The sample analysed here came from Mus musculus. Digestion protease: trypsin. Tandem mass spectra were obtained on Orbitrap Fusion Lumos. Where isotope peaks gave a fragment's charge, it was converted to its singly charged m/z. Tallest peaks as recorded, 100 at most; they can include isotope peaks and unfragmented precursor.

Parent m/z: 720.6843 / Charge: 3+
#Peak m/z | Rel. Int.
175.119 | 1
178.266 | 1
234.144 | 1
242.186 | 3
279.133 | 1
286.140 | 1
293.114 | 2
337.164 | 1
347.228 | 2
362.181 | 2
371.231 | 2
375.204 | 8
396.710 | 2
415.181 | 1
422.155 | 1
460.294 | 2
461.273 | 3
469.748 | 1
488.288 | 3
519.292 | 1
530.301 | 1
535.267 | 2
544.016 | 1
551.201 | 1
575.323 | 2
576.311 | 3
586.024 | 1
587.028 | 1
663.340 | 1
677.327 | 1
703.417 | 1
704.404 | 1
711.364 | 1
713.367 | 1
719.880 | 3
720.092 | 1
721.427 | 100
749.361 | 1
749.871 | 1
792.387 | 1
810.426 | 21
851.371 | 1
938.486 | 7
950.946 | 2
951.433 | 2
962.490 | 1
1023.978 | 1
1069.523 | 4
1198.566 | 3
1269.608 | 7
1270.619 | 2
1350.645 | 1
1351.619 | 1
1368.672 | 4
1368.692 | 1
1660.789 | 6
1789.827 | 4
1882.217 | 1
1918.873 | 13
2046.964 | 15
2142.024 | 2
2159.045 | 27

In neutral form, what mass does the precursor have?
2159.031 Da, obtained as 3 × (m/z − 1.00728).

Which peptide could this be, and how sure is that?
IKEEYEVAEMGAPHGSASVR
Probability correct: 99%

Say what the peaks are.
175.119 = y1+ | 242.186 = b2+ | 293.114 = int EY | 371.231 = b3+ | 396.710 = y8-H2O++ | 422.155 = int EEY | 469.748 = y10++ | 519.292 = y5+ | 535.267 = y11++ | 551.201 = int EEYE | 576.311 = y6+ | 663.340 = b5+ | 713.367 = y7+ | 749.361 = y15++ | 792.387 = b6+ | 810.426 = y8+ | 938.486 = y10+ | 950.946 = y18-H2O++ | 951.433 = y18-NH3++ | 962.490 = b8+ | 1023.978 = y19++ | 1069.523 = y11+ | 1198.566 = y12+ | 1269.608 = y13+ | 1270.619 = y13+ 13C | 1350.645 = b12+ | 1368.672 = y14+ | 1660.789 = y16+ | 1789.827 = y17+ | 1918.873 = y18+ | 2046.964 = y19+

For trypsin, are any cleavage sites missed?
The number of missed sites is 1: after K2.

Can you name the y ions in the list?
y1, y5, y6, y7, y8, y10, y11, y12, y13, y14, y15, y16, y17, y18 and y19.

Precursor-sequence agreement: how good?
The calculated m/z equals 720.6845; accordingly, the error equals -0.3 ppm.